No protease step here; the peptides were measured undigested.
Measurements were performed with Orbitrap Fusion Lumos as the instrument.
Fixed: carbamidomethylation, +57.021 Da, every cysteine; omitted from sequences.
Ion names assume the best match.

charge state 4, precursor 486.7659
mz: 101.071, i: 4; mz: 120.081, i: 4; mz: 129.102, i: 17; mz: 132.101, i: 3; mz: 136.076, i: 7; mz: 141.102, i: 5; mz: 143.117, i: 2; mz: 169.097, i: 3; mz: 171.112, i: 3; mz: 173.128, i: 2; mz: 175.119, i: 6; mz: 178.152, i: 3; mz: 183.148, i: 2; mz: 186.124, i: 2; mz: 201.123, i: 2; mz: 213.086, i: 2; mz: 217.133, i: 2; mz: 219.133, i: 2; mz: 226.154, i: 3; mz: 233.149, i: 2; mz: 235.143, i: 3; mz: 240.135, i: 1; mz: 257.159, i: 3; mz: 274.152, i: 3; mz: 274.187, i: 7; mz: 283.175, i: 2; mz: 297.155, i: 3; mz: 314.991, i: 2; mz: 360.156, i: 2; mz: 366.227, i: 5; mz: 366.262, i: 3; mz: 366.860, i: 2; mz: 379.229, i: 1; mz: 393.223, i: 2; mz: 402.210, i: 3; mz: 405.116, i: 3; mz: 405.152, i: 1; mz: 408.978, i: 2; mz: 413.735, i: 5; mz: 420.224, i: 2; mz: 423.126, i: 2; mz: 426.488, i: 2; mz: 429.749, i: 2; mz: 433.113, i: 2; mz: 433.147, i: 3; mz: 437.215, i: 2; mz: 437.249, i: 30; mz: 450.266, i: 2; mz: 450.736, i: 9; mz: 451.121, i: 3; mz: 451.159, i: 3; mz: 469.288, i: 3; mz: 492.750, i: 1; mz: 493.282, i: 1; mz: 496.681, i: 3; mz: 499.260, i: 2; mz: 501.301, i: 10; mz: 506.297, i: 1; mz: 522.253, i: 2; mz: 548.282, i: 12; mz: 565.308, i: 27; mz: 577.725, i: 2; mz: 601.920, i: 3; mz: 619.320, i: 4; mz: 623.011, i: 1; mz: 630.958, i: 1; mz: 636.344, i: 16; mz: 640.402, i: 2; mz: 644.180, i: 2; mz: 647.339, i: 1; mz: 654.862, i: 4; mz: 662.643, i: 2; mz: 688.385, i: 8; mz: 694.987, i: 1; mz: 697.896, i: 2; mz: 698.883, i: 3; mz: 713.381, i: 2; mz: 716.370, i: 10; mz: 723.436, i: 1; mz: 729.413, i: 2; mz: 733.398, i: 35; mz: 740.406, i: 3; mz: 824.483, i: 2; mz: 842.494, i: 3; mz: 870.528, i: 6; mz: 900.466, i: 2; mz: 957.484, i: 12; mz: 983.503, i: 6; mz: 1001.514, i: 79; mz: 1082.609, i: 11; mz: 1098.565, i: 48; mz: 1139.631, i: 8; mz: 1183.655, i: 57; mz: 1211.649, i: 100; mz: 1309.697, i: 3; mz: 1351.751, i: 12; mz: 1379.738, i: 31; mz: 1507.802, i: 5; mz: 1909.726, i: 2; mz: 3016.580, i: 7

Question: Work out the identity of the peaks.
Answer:
y1 +R 175.119
y2 +V 274.187
y3 +Y 437.249
y4 +Q 565.308
y5 +A 636.344
y6 +P 733.398
b8 1001.514
b9 +P 1098.565
b9^3 366.860
b10 +I 1211.649
b11^2 +P 654.862
b12 +A 1379.738
b13 +Q 1507.802
y2-17 257.159
y3-17 420.224
y4-17 548.282
y5-17 619.320
y6-17 716.370
b8-18 983.503
b8-17^2 492.750
a2 171.112
a10 1183.655
a12 1351.751
int. PA-28 141.102
int. PA 169.097
int. PD 213.086
int. PAQ 297.155
int. FDP 360.156
immonium Q 101.071
immonium F 120.081
immonium Y 136.076

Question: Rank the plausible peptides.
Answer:
1) TPDIRRFDPIPAQYVR (prob. 0.99)

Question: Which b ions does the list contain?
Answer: b8, b9, b10, b11, b12 and b13.

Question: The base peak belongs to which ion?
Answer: The peak at m/z 1211.649 is the ion b10, which here means the first 10 residues (TPDIRRFDPI), charge 1+.